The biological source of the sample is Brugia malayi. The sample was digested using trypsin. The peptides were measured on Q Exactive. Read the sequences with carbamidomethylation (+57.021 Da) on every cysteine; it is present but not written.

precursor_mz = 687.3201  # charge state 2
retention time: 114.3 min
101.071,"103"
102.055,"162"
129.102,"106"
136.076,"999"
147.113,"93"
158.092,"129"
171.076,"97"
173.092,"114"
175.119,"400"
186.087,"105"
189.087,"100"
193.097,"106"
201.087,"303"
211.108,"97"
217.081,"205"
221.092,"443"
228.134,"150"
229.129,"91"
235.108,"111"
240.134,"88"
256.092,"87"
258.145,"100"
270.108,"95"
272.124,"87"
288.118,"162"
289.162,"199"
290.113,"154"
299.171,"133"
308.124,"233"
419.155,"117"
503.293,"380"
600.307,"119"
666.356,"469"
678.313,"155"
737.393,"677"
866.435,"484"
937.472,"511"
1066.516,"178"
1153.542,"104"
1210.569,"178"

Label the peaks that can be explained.
175.12 → y1 +R
503.29 → y5
666.36 → y6 +Y
737.39 → y7 +A
866.44 → y8 +E
937.47 → y9 +A
1066.52 → y10 +E
1153.54 → y11 +S
1210.57 → y12 +G
221.09 → b2 +YG
308.12 → b3 +S
158.09 → y1-NH3
229.13 → y2-NH3
290.11 → b3-H2O
419.16 → b4-H2O
193.10 → a2
678.31 → prec-H2O++
173.09 → int EA-CO
189.09 → int SE-CO
201.09 → int EA
217.08 → int SE
235.11 → int AY
240.13 → int GSL-H2O
258.15 → int GSL
270.11 → int SEA-H2O
272.12 → int AEA
288.12 → int SEA
102.06 → Imm-E
136.08 → Imm-Y

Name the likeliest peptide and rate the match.
YGSEAEAYGSLAR - firm, 99%

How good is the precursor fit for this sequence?
Expected m/z 687.3202; deviation -0.2 ppm.